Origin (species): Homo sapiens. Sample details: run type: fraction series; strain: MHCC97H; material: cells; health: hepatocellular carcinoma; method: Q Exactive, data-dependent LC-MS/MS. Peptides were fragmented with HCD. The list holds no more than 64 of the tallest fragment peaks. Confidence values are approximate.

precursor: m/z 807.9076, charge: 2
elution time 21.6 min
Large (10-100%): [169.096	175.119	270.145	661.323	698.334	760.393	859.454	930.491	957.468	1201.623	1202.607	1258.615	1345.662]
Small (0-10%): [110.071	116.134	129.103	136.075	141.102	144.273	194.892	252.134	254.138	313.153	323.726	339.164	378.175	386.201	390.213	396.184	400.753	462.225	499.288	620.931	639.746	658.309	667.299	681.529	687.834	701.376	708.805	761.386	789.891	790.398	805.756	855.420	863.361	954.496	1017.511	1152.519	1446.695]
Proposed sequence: PATSGPSSAVVPNTSSR
Match probability: 0.99
PTMs: none; Share of listed intensity explained: 66%; From protein: Inositol hexakisphosphate and diphosphoinositol-pentakisphosphate kinase 2 (PPIP5K2, O43314); Observed mass: 1613.801 Da; Order taken from the database: P1-A2, P6-S8, P12-S16
Fragment matches:
661.323 y6
760.393 y7
1201.623 y12
169.096 b2
859.454 y8
1258.615 y13
175.119 y1
1345.662 y14
930.491 y9
270.145 b3
954.496 b11
855.420 b10
252.134 b3-18
396.184 b5-18
141.102 a2
667.299 b8-18
1446.695 y15
339.164 b4-18